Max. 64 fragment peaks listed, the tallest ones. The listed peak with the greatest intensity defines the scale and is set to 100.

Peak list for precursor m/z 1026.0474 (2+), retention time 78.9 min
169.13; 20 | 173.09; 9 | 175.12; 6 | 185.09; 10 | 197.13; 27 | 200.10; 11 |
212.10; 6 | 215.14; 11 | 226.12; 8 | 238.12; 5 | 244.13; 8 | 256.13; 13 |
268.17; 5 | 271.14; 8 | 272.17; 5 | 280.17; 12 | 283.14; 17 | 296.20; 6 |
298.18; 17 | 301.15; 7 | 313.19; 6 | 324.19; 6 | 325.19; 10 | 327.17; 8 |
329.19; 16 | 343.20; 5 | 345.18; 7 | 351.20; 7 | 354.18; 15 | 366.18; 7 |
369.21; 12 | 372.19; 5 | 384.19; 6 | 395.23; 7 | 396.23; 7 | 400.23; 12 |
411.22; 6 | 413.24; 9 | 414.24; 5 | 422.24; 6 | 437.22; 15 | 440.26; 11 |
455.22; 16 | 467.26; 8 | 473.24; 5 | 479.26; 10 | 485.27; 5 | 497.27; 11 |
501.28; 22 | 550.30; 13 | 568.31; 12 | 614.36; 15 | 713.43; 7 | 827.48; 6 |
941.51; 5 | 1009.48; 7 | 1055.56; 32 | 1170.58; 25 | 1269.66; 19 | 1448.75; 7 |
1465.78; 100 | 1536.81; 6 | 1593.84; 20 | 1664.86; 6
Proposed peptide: LTTAAGAPVVDNNNVITAGPR, 99%
Modifications: none | Molecular formula: C87H147N27O30 | Error: -0.2 ppm | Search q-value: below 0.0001 | Measured neutral mass: 2050.080 Da
Matched peaks:
175.12: y1
272.17: y2
329.19: y3
400.23: y4
501.28: y5
614.36: y6
713.43: y7
827.48: y8
941.51: y9
1055.56: y10
1170.58: y11
1269.66: y12
1465.78: y14
1536.81: y15
1593.84: y16
1664.86: y17
215.14: b2
1448.75: y14-NH3
197.13: b2-H2O
298.18: b3-H2O
369.21: b4-H2O
440.26: b5-H2O
497.27: b6-H2O
568.31: b7-H2O
173.09: TA internal
200.10: AAG internal
226.12: GAP internal
244.13: TAA internal
268.17: APV internal
271.14: AAGA internal
296.20: PVV internal
301.15: TAAG internal
325.19: GAPV internal
327.17: TAGP internal
343.20: ITAG internal
345.18: TTAA internal
411.22: PVVD internal

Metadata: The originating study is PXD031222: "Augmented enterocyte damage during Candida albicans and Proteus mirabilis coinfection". Species listed for the study: Candida albicans and Proteus mirabilis HI4320. Experimental condition: strain: HI4320; medium: KBM cell culture medium; treatment: none (unconditioned medium); time: 5 h. Proteins were proteolysed with trypsin. The peptides were measured on Q Exactive HF.